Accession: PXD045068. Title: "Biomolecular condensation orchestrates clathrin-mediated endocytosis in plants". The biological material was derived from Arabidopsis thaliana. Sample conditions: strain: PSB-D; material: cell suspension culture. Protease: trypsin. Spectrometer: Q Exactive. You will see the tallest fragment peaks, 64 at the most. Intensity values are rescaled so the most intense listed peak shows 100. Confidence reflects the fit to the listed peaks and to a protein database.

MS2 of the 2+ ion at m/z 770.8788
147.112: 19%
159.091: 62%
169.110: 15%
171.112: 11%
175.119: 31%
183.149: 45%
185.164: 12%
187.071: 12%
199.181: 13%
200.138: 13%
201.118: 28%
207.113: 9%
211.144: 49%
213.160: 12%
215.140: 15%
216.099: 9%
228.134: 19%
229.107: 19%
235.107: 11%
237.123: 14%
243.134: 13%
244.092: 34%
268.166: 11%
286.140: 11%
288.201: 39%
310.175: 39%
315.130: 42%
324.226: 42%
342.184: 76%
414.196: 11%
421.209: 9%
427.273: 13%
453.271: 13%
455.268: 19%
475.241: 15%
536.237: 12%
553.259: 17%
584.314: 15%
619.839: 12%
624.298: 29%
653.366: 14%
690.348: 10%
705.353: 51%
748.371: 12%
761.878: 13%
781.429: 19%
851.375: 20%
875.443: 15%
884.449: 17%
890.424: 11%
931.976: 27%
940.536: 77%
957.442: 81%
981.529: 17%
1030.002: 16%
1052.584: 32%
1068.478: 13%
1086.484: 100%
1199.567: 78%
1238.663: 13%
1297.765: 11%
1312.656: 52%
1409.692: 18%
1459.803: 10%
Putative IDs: {"MPLLEWFANEYK": "very strong"}
Modifications: none | Formula: C74H105N15O19S | Calculated monoisotopic mass: 1539.7432 Da | Error: -0.1 ppm | Matched intensity: 60% | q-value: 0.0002 | Order taken from the database: W6-F7, N9-E10
Ions assigned:
y1: 147.112
Imm-W: 159.091
internal PL-CO: 183.149
internal PL: 211.144
internal LE-CO: 215.140
internal NE-CO: 216.099
internal LE: 243.134
internal NE: 244.092
y2: 310.175
internal ANE: 315.130
internal PLL: 324.226
b3: 342.184
y3-H2O: 421.209
a4: 427.273
internal PLLE: 453.271
b4: 455.268
y4-NH3: 536.237
y4: 553.259
b5: 584.314
y5: 624.298
y11++: 705.353
parent-H2O++: 761.878
y7: 957.442
y8-H2O: 1068.478
y8: 1086.484
y9: 1199.567
y10: 1312.656
y11: 1409.692